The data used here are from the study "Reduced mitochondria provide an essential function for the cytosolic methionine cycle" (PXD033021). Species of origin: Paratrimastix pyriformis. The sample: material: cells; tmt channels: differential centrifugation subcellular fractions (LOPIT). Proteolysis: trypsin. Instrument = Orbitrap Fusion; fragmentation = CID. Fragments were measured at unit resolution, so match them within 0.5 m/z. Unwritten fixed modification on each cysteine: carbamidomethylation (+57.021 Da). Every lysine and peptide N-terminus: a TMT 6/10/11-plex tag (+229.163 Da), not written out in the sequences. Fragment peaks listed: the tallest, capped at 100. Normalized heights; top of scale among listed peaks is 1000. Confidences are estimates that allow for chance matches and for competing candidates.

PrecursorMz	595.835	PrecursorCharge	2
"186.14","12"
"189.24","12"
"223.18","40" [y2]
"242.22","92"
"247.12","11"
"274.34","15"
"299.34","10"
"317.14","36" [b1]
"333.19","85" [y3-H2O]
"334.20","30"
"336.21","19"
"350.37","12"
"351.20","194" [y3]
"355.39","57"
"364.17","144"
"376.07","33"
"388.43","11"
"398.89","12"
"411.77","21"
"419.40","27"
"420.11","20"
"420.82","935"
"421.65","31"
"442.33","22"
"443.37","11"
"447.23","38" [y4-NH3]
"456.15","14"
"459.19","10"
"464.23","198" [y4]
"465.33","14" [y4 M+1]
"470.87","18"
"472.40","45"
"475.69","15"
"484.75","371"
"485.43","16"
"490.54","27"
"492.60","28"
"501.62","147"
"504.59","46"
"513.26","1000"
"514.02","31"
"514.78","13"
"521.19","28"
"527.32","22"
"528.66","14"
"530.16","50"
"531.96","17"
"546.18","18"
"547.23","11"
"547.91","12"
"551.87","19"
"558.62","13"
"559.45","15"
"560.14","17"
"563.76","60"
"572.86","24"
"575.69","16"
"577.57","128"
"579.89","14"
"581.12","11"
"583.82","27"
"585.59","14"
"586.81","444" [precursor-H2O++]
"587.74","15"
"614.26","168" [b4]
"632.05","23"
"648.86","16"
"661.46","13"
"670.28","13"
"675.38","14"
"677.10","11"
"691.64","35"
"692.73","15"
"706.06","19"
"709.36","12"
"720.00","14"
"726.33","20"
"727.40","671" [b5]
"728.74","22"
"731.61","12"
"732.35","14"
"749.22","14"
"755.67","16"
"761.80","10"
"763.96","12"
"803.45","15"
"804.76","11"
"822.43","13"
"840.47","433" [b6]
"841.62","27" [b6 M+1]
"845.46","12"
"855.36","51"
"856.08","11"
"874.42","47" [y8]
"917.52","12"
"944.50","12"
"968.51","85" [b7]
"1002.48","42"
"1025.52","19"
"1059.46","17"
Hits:
- SPAEILQGF (99%)
Formula: C52[13C]4H88N11[15N]O16
Share of listed intensity explained: 36%
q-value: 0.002
Measured neutral mass: 1189.655 Da
Termini: one end was not made by the enzyme
Order not fixed by the main ion series: P2-E4, G8-F9